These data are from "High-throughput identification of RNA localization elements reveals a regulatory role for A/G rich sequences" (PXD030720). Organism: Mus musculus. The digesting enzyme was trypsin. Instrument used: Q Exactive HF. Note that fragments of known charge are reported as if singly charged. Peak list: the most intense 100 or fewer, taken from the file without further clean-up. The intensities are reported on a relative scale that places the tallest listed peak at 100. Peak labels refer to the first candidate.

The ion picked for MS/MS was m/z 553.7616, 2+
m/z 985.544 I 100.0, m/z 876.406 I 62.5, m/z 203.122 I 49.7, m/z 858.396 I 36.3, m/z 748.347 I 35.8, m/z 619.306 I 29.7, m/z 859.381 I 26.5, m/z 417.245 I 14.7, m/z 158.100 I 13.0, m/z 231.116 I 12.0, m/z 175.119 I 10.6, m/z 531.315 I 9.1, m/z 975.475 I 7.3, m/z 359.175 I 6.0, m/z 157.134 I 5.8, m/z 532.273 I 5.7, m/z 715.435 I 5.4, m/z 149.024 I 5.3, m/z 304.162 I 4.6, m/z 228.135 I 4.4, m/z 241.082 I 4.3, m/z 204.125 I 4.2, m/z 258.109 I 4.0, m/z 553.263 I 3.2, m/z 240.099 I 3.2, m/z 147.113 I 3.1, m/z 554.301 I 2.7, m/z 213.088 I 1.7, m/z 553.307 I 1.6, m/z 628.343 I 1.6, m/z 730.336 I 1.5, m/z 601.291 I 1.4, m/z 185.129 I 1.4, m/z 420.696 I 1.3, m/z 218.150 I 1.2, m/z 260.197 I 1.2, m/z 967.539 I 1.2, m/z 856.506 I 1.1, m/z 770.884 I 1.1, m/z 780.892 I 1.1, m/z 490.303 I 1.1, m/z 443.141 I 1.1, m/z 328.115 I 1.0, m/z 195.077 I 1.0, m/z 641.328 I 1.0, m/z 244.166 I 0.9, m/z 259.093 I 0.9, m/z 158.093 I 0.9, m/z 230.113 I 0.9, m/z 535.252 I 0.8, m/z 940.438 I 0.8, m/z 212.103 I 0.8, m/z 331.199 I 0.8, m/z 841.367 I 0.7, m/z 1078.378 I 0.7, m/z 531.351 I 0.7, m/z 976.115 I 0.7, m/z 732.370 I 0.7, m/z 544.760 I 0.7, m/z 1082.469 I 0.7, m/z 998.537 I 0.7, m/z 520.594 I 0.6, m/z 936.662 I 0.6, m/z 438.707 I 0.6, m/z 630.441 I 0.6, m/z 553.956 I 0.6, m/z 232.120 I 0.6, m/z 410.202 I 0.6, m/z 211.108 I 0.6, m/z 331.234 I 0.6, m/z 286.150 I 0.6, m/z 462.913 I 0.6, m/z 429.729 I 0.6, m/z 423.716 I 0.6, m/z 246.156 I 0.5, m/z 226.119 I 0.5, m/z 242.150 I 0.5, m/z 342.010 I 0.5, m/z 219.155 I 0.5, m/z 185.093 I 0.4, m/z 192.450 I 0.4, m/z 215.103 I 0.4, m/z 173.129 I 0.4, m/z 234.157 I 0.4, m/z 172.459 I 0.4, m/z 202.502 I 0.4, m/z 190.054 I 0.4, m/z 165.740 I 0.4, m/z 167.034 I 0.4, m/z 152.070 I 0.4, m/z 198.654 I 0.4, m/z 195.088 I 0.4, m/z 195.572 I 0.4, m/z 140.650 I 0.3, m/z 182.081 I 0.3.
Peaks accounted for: 175.12 [y1], 304.16 [y2], 417.25 [y3], 532.27 [y4], 619.31 [y5], 748.35 [y6], 876.41 [y7], 438.71 [y7++], 975.48 [y8], 231.12 [b2], 359.18 [b3], 158.09 [y1-NH3], 286.15 [y2-H2O], 601.29 [y5-H2O], 730.34 [y6-H2O], 858.40 [y7-H2O], 859.38 [y7-NH3], 203.12 [a2], 544.76 [precursor-H2O++], 228.14 [internal VQ], 230.11 [internal QE-CO], 240.10 [internal QE-H2O], 258.11 [internal QE], 204.13 [a2 M+1], 232.12 [b2 M+1]
Possible peptides:
#1 MVQESDLER (confidence 0.99)
Formula: C44H75N13O18S; Calculated monoisotopic mass: 1105.5074 Da; Mass error: +1.1 ppm; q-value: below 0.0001; Protein: Alpha-1,3/1,6-mannosyltransferase ALG2 (Alg2, Q9DBE8); Order not fixed by the main ion series: none